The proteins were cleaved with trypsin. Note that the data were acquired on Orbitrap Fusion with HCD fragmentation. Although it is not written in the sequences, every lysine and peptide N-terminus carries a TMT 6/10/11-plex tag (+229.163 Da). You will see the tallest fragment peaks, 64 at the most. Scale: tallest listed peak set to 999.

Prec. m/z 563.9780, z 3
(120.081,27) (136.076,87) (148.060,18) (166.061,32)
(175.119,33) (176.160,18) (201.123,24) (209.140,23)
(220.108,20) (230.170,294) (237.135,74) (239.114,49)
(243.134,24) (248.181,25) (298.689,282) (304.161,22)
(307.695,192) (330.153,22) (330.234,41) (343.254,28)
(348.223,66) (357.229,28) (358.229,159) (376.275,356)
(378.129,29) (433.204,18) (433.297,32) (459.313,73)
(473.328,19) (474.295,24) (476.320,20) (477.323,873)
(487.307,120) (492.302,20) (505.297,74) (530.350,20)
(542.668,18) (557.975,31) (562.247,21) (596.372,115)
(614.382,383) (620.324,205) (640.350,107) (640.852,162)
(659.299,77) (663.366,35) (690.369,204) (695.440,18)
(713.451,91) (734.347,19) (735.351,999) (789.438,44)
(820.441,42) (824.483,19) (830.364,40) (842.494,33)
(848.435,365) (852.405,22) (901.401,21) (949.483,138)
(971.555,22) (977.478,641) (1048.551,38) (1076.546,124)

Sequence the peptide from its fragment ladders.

Precursor record: m/z 563.9780 | charge 3+ | neutral mass 1688.912 Da.

The y series goes from the C-terminus, and its starting value is water plus a proton (19.018):
y1 376.275: +357.257 = K(+229.16)
y2 477.323: +101.048 = T
y3 614.382: +137.059 = H
y4 713.451: +99.069 = V
y5 842.494: +129.043 = E
From the last y ion to the intact peptide (MH+): 847.43 = an unread stretch

Starting from a proton (1.007), the b series reads from the N-terminus:
b1 358.229: +357.222 = Q with the terminal +229.16
b2 505.297: +147.068 = F
b3 620.324: +115.027 = D
b4 735.351: +115.027 = D
b5 848.435: +113.084 = L/I
b6 977.478: +129.043 = E
b7 1076.546: +99.068 = V
End of the b ladder to MH+ - H2O: 595.36 = an unread stretch

Peptide matched to the spectrum: QFDDLEVHTK, computed mass 1688.914 Da. Telling L from I takes more than these masses.

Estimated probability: 0.99
Annotation: 376.275 = y1 | 477.323 = y2 | 614.382 = y3 | 307.695 = y3++ | 713.451 = y4 | 357.229 = y4++ | 842.494 = y5 | 358.229 = b1 | 505.297 = b2 | 620.324 = b3 | 735.351 = b4 | 848.435 = b5 | 977.478 = b6 | 1076.546 = b7 | 459.313 = y2-H2O | 596.372 = y3-H2O | 298.689 = y3-H2O++ | 695.440 = y4-H2O | 348.223 = y4-H2O++ | 824.483 = y5-H2O | 330.234 = a1 | 820.441 = a5 | 949.483 = a6 | 1048.551 = a7 | 557.975 = prec-H2O+++ | 209.140 = internal VH-CO | 237.135 = internal VH | 239.114 = internal HT | 243.134 = internal LE | 378.129 = internal FDD | 120.081 = immonium F | 230.170 = cleaved tag